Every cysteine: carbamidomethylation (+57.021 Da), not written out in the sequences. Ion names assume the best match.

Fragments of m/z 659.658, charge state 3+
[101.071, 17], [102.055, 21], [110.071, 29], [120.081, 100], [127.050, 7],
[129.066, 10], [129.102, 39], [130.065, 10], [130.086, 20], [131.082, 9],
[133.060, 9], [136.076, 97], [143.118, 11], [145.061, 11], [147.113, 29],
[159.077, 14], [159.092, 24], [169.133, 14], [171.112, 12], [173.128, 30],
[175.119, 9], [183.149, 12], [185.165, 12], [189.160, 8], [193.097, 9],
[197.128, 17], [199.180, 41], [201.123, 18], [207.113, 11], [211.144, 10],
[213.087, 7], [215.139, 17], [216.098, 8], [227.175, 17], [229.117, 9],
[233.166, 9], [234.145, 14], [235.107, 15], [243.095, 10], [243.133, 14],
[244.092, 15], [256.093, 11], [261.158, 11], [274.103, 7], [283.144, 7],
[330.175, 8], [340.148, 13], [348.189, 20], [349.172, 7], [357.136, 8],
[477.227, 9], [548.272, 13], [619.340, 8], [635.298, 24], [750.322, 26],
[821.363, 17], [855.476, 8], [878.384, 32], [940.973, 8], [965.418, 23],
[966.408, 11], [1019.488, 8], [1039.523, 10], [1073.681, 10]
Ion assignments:
m/z 147.113: y1 +K
m/z 234.145: y2 +S
m/z 349.172: y3 +D
m/z 477.227: y4 +Q
m/z 548.272: y5 +A
m/z 635.298: y6 +S
m/z 750.322: y7 +D
m/z 821.363: y8 +A
m/z 878.384: y9 +G
m/z 965.418: y10 +S
m/z 227.175: b2 +LL
m/z 129.102: y1-H2O
m/z 130.086: y1-NH3
m/z 199.180: a2
m/z 127.050: int SG-H2O
m/z 129.066: int AG
m/z 131.082: int SA-CO
m/z 145.061: int SG
m/z 159.077: int SA
m/z 173.128: int LS-CO
m/z 201.123: int LS
m/z 207.113: int SF-CO
m/z 216.098: int SGA
m/z 233.166: int FL-CO
m/z 235.107: int SF
m/z 244.092: int QD
m/z 256.093: int ADS-H2O
m/z 261.158: int FL
m/z 274.103: int ADS
m/z 348.189: int LSF
m/z 101.071: imm. Q
m/z 120.081: imm. F
m/z 136.076: imm. Y
Best hit: LLSFLFAGYSGADSAQDSK
Posterior probability: 0.99
Chemical formula: C89H133N21O30
Theoretical neutral mass: 1975.9527 Da
Share of listed intensity explained: 67%
Bonds covered: 11 of 18
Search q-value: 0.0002
Source protein: Slow myosin heavy chain 1 isoform X1 (smyhc1, A0ACD6B7H9)
Position in protein: 615-633
Neutral mass: 1975.952 Da
Residues the ladder does not order: S3-Y9

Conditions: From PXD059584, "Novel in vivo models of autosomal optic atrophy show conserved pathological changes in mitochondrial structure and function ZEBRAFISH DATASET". The sample was taken from Danio rerio. Sample details: material: larval heads. The sample was digested using trypsin. The spectra were recorded on Q Exactive. Fragment m/z values are singly charged equivalents where a charge could be assigned, and as recorded otherwise.